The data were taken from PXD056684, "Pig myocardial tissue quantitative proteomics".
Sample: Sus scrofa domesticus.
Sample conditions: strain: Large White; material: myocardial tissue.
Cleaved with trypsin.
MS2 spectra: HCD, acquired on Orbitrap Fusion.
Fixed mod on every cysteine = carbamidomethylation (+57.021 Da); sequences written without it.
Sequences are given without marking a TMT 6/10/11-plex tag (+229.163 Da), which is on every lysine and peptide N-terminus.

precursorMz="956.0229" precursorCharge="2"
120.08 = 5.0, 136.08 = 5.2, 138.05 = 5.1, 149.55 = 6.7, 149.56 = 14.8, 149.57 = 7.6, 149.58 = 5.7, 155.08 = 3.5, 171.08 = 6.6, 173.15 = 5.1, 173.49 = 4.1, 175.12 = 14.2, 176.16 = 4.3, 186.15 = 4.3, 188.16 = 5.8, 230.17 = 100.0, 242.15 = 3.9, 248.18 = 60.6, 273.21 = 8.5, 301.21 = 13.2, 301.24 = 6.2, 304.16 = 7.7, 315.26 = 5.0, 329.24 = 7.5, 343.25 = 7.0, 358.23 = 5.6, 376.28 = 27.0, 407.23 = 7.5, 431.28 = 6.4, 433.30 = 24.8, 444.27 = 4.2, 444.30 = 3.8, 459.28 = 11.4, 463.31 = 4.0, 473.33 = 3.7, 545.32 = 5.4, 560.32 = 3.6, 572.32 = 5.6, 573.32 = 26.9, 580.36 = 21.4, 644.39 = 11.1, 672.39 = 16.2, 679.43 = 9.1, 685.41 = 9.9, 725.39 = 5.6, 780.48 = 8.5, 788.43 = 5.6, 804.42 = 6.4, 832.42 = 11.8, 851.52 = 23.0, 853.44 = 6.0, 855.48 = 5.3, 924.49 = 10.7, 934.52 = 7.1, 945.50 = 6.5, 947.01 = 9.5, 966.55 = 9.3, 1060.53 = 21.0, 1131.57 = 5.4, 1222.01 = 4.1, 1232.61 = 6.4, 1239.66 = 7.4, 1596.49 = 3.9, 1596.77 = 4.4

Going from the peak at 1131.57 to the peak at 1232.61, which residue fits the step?
The gap equals 101.04 and corresponds to threonine (T), which has a residue mass of 101.05.

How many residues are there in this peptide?
A total of 14 residues.

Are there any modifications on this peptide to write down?
No modification to report.

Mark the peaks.
- y1, 376.28
- y2, 433.30
- y3, 580.36
- y4, 679.43
- y5, 780.48
- y6, 851.52
- y7, 966.55
- y9, 1239.66
- b1, 301.21
- b2, 358.23
- b3, 459.28
- b4, 573.32
- b5, 672.39
- b6, 832.42
- b7, 945.50
- b8, 1060.53
- b9, 1131.57
- b10, 1232.61
- a1, 273.21
- a3, 431.28
- a4, 545.32
- a5, 644.39
- a6, 804.42
- p-H2O²⁺, 947.01
- immonium F, 120.08
- intact tag, 230.17

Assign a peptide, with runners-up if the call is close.
AGTNVCLDATVFGK
How sure: 99%
Other candidates: nothing close

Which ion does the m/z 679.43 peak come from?
At m/z 679.43: y4, corresponding to the last 4 residues (VFGK), charge 1+.

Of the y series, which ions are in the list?
y1, y2, y3, y4, y5, y6, y7 and y9.

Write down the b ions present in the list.
b1, b2, b3, b4, b5, b6, b7, b8, b9 and b10.